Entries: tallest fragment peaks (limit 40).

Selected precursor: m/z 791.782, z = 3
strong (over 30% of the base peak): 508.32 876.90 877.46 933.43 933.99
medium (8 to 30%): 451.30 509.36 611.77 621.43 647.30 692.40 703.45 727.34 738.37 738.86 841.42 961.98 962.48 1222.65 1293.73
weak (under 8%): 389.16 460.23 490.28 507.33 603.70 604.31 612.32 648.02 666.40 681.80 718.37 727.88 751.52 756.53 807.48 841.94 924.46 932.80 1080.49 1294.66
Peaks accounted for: y1 +K(+304.21) 451.30; y2 +G 508.32; y3 +L 621.43; y4 +A 692.40; y5 +D 807.48; y7 +C(+57.02)L 1080.49; b4 703.45; b9 1222.65; b9²⁺ 611.77; b10 +A 1293.73; b10²⁺ 647.30; b11²⁺ +C(+57.02) 727.34; b13²⁺ +LD 841.42; b14²⁺ +A 876.90; b15²⁺ +L 933.99; b16²⁺ +G 961.98; y2-H2O 490.28; b11-H2O²⁺ 718.37; b15-H2O²⁺ 924.46; y2 13C 509.36; b10 13C 1294.66
Candidates: {"(+304.21)-LSVVSGFEVAC(+57.02)LDALGK(+304.21)": "99%"}
Chemical formula: C94[13C]14H179N21[15N]4O31S
Calculated mass: 2372.3271 Da
Bond coverage: 9 of 16
Order not shown by the fragments: L1-V4, S5-V9

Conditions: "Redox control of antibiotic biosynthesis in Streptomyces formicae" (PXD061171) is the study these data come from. Organism(s): Streptomyces formicae. Conditions of this sample: material: whole-cell biomass; medium: SFM agar; time: 5 days growth. The peptides result from digestion with trypsin. MS/MS on Orbitrap Eclipse, fragmentation by CID. Fragment m/z values are accurate only to about 0.5.